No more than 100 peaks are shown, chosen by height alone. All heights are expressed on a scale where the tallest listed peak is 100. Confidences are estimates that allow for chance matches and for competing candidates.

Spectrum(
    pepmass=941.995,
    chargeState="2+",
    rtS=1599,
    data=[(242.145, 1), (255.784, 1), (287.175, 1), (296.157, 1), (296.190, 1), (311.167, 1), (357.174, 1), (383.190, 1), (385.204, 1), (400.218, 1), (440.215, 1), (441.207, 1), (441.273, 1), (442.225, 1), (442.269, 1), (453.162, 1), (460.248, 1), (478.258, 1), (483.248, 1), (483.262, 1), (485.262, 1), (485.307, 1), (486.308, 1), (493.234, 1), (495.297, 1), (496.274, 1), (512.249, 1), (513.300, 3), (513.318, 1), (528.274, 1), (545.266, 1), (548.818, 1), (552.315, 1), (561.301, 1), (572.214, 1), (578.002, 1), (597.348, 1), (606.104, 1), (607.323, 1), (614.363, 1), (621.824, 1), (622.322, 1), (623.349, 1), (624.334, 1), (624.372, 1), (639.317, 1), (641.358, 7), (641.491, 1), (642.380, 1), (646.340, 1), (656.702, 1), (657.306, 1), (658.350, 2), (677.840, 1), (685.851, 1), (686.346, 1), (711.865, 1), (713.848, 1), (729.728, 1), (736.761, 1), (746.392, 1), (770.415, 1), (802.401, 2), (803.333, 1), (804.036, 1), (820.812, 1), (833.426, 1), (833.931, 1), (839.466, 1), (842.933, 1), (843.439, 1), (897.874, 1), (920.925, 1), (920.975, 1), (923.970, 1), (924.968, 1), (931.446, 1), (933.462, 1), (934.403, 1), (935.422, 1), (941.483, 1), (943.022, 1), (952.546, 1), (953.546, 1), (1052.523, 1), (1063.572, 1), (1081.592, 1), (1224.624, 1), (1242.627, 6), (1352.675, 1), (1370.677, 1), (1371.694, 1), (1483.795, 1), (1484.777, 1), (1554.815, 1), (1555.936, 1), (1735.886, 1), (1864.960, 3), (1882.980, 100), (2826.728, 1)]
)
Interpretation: AKEAIQPTLEGSPTGGQAK, 90%
Modifications: none; Elemental formula: C80H135N23O29; Intensity explained: 87%; Source protein: Uncharacterized LOC109058446 (apoa2, A0A8C2GIT7); Location: 71-89; Precursor neutral mass: 1881.975 Da; Residues the ladder does not order: A1-E3, P7-T8, G11-S12, G15-Q17, A18-K19
Ions assigned:
b3-H2O	311.167
b4-NH3	383.190
b4	400.218
internal PTGGQ	441.207
internal EAIQ	442.225
y5	460.248
a5	485.307
a5 isotope	486.308
b5-NH3	496.274
b5	513.300
y6	561.301
y13²⁺	621.824
y13²⁺ isotope	622.322
b6-H2O	623.349
b6-NH3	624.334
b6	641.358
y7	658.350
y14²⁺	685.851
y9	802.401
b17²⁺	833.426
b8	839.466
y10	931.446
b9	952.546
b10-H2O	1063.572
b10	1081.592
y13-H2O	1224.624
y13	1242.627
y14-H2O	1352.675
y14	1370.677
y16	1554.815
precursor	1882.980

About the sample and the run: The proteins had been digested by trypsin. Instrument | timsTOF Pro.